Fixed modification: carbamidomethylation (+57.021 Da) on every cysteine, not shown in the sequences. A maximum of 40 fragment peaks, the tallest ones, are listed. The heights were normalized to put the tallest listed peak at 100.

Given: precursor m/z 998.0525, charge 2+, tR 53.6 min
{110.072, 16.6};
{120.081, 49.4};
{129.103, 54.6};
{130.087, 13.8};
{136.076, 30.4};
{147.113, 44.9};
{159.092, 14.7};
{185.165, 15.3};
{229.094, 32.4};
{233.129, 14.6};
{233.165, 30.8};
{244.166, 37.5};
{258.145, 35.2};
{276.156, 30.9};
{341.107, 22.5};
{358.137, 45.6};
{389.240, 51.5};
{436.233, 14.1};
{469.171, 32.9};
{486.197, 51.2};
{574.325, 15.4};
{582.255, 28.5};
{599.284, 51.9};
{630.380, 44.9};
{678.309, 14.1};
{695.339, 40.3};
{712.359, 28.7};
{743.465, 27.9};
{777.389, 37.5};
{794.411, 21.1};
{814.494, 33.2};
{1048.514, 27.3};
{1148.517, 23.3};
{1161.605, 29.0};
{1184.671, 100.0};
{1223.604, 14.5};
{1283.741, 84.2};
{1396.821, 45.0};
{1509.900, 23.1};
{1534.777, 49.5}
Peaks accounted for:
ion	m/z
y1 +K	147.11
y2 +E	276.16
y3 +L	389.24
y5 +QI	630.38
y6 +I	743.47
y7 +A	814.49
y10 +NQQ	1184.67
y11 +V	1283.74
y12 +L	1396.82
y13 +L	1509.90
b2 +NN	229.09
b3 +E	358.14
b4 +Q	486.20
b5 +L	599.28
b6 +L	712.36
y1-H2O	129.10
y1-NH3	130.09
y2-H2O	258.15
b3-NH3	341.11
b4-NH3	469.17
b5-NH3	582.26
b6-NH3	695.34
b7-NH3	794.41
Candidate peptides:
  NNEQLLVNQQAIQILEK, confident
Modifications: none
Elemental formula: C86H147N25O29
Calculated monoisotopic mass: 1994.0797 Da
Precursor error: +5.4 ppm
Matched intensity: 69%
Protein's organism: Homo sapiens
Observed mass: 1994.090 Da
Residues whose order the peaks leave open: N8-Q10, Q13-I14

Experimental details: Taxon: Homo sapiens. Fragmentation used: HCD.